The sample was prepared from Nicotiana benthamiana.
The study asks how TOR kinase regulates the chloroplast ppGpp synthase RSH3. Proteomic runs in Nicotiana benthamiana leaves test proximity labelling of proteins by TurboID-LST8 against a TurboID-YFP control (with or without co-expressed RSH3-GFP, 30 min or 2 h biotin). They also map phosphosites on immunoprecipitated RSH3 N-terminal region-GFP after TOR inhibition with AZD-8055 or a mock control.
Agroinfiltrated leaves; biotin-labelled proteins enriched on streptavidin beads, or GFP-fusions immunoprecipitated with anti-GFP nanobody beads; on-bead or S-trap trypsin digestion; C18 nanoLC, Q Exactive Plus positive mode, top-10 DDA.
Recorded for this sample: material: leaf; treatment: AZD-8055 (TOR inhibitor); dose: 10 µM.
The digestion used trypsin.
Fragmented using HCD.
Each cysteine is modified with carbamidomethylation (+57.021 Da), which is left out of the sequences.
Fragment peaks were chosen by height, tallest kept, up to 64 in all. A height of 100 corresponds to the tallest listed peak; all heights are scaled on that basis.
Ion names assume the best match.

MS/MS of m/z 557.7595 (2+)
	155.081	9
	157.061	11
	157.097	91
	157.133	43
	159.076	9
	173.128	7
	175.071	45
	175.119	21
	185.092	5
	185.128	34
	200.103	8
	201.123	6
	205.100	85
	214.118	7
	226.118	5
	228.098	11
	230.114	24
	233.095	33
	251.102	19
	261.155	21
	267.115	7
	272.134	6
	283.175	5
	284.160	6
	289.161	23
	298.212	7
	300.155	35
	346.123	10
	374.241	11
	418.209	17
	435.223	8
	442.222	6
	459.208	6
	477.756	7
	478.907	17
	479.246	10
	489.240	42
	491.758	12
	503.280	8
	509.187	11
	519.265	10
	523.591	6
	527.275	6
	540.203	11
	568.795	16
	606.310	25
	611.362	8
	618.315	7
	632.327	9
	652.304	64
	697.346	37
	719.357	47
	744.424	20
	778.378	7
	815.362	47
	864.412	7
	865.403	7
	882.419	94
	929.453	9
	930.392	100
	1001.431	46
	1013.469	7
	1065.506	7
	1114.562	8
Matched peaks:
261.155	y2 +NK
374.241	y3 +L
503.280	y4 +E
632.327	y5 +E
719.357	y6 +S
882.419	y7 +Y
1013.469	y8 +M
233.095	b2 +TM
864.412	y7-H2O
865.403	y7-NH3
205.100	a2
346.123	int. SEE
459.208	int. SEEL
509.187	int. YSEE
Likeliest peptide: TMYSEELNK
Posterior probability: 0.99
PTMs: none; Formula: C47H75N11O18S; Calculated mass: 1113.5012 Da; Mass error: +2.9 ppm; Intensity explained: 26%; Bonds covered: 7 of 8; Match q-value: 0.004; Measured neutral mass: 1113.504 Da; Order not shown by the fragments: N8-K9